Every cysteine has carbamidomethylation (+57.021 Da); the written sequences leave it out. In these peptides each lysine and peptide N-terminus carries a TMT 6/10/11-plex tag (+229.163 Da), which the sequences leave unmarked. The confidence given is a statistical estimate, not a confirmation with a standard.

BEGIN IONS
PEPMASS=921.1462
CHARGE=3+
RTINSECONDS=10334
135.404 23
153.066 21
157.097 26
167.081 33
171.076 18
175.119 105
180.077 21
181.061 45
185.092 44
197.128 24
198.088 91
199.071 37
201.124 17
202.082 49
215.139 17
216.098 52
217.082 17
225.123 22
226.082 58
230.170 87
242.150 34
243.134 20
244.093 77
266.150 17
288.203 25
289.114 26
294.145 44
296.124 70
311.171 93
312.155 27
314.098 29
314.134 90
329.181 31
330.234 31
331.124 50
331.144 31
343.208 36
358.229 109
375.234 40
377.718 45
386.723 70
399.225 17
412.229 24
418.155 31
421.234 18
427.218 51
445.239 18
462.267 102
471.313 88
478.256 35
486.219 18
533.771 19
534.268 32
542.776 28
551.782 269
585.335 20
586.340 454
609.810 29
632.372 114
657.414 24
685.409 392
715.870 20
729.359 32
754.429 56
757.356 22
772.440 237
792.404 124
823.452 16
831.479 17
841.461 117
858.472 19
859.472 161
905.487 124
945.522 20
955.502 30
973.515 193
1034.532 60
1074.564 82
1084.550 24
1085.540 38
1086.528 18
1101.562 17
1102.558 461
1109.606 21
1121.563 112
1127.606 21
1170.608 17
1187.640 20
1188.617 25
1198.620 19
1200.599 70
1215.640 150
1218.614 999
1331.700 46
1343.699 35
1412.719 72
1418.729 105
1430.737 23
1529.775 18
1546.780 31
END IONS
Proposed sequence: QLDVSSNELQSLPSELCGLSSLR
ID confidence: 99%
Other possibilities: none close
Modifications: only the fixed ones | Formula: C113[13C]4H198N31[15N]O42S | Theoretical neutral mass: 2760.4167 Da | Precursor error: +0.0 ppm | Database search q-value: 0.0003 | Species: Homo sapiens
Identified fragments:
157.097: internal PS-CO
167.081: internal PS-H2O
175.119: y1
185.092: internal PS
198.088: internal QS-H2O
199.071: internal SE-H2O
201.124: internal SL
202.082: internal SN
215.139: internal EL-CO
216.098: internal QS
217.082: internal SE
225.123: internal EL-H2O
226.082: internal NE-H2O
230.170: intact tag
242.150: internal LQ
243.134: internal EL
244.093: internal NE
288.203: y2
289.114: internal SSN
296.124: internal PSE-H2O
311.171: internal LQS-H2O
314.134: internal PSE
329.181: internal LQS
330.234: a1
331.124: internal SNE
331.144: internal LCG
358.229: b1
375.234: y3
418.155: internal SSNE
427.218: internal LPSE
445.239: y4-NH3
462.267: y4
471.313: b2
586.340: b3
609.810: y11 2+
632.372: y6
657.414: a4
685.409: b4
754.429: b5-H2O
772.440: b5
792.404: y7
831.479: a6
841.461: b6-H2O
859.472: b6
905.487: y8
945.522: a7
955.502: b7-H2O
973.515: b7
1034.532: y9
1074.564: a8
1084.550: b8-H2O
1085.540: b8-NH3
1102.558: b8
1121.563: y10
1187.640: a9
1198.620: b9-NH3
1200.599: y11-H2O
1215.640: b9
1218.614: y11
1331.700: y12
1343.699: b10
1412.719: b11-H2O
1418.729: y13
1430.737: b11
1529.775: y14-NH3
1546.780: y14

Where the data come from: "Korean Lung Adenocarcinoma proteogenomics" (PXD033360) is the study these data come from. This one is from Homo sapiens. Experimental condition: material: lung tissue; clinical group: never-smoker lung adenocarcinoma without EGFR or ALK alteration; extract: tryptic peptides, high-pH reversed-phase fraction, global proteome; fraction: 12. Protease used: trypsin. The peptide ions were fragmented by HCD; the mass spectrometer was Q Exactive.